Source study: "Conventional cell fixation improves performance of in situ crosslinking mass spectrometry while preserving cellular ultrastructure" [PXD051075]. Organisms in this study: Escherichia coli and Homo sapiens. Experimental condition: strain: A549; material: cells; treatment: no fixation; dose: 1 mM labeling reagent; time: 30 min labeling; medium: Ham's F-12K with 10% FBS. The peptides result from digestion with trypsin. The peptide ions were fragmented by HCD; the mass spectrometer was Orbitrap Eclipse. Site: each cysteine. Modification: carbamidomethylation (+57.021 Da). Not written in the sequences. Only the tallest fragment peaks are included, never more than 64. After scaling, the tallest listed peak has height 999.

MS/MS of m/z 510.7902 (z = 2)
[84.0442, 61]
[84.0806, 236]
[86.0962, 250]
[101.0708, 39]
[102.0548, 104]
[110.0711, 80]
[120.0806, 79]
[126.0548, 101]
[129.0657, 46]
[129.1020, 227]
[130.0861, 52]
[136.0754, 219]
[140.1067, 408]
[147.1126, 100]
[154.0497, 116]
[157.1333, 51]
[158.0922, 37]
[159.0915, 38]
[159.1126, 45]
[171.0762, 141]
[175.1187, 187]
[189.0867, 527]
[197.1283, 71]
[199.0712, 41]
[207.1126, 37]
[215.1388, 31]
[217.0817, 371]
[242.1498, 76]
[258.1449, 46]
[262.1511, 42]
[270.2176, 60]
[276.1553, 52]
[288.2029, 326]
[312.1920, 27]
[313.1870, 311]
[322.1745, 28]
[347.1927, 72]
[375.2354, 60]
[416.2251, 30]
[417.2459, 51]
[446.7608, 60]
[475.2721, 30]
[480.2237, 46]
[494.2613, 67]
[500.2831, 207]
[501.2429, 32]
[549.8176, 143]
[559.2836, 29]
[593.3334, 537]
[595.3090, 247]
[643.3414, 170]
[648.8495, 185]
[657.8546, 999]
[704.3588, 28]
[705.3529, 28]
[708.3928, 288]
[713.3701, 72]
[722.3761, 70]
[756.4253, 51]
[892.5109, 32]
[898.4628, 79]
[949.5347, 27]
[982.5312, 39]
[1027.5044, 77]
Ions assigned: y1 +K = 147.1126; y2 +E = 276.1553; y3 +A = 347.1927; y4 +F = 494.2613; y5 +T = 595.3090; y6 +I = 708.3928; y7 +K(+56.03) = 892.5109; y7^2 = 446.7608; y8 +G = 949.5347; y8^2 = 475.2721; b2 +AG = 129.0657; b3 +K(+56.03) = 313.1870; y1-18 = 129.1020; y1-17 = 130.0861; y2-18 = 258.1449; a2 = 101.0708; imm. E-18 = 84.0442; imm. K-17 = 84.0806; imm. L/I = 86.0962; imm. E = 102.0548; imm. F = 120.0806
Possible sequences: {"AGK(+56.03)ITFAEK": "90%"}
Modifications: propionylation on K3; Molecular formula: C47H77N11O14; Monoisotopic mass: 1019.5651 Da; Error: +0.7 ppm; Matched intensity: 29%; Bonds covered: 8 of 8; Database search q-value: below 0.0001; From protein: Transferrin receptor protein 1 (TFRC, P02786); Protein's organism: Homo sapiens; Order not shown by the fragments: none